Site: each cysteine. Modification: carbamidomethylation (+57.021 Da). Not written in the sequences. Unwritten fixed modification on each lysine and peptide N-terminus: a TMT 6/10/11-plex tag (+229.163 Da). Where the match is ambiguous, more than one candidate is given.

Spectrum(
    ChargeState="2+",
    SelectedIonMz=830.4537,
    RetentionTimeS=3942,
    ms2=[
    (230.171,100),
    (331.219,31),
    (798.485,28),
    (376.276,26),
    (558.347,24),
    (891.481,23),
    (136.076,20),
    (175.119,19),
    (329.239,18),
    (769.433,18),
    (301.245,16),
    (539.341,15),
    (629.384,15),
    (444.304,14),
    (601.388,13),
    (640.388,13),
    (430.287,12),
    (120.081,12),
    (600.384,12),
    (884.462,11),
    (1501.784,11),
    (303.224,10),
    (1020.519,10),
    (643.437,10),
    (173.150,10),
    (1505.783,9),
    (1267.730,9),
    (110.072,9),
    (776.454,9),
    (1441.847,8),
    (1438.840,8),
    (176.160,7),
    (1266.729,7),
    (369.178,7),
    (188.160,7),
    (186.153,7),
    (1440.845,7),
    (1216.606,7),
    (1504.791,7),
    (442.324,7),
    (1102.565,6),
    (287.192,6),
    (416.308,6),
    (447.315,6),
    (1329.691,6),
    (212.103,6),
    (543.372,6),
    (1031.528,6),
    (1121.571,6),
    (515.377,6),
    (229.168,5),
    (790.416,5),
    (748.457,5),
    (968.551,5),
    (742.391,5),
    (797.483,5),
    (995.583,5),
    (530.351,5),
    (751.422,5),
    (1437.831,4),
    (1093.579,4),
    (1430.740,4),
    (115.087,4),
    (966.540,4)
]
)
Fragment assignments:
376.28 → y1 +K
539.34 → y2 +Y
640.39 → y3 +T
769.43 → y4 +E
884.46 → y5 +D
1031.53 → y6 +F
1102.57 → y7 +A
1216.61 → y8 +N
1329.69 → y9 +L
331.22 → b1 +T
444.30 → b2 +L
558.35 → b3 +N
629.38 → b4 +A
776.45 → b5 +F
891.48 → b6 +D
1020.52 → b7 +E
1121.57 → b8 +T
751.42 → y4-H2O
303.22 → a1
416.31 → a2
530.35 → a3
601.39 → a4
748.46 → a5
1093.58 → a8
120.08 → F immonium
136.08 → Y immonium
230.17 → whole tag
Potential peptides:
  TLNAFDETYK | secure
Modifications: only the fixed ones | Calculated monoisotopic mass: 1658.8921 Da | Precursor error: +0.4 ppm | Intensity explained: 58% | Backbone bonds with an ion: 9 of 9 | Source protein: Presequence protease, mitochondrial (CG3107, Q9V9E3) | Protein's organism: Drosophila melanogaster | Residues whose order the peaks leave open: none

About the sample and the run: Origin (species): Drosophila melanogaster. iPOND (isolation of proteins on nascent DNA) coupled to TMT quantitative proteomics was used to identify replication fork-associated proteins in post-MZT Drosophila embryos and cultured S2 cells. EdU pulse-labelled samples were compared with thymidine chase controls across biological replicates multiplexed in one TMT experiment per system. Sample conditions: extract: iPOND streptavidin pull-down of EdU-labelled nascent chromatin; multiplexed conditions: EdU pulse and thymidine chase replicates. Proteolysis: trypsin. Fragmentation: HCD.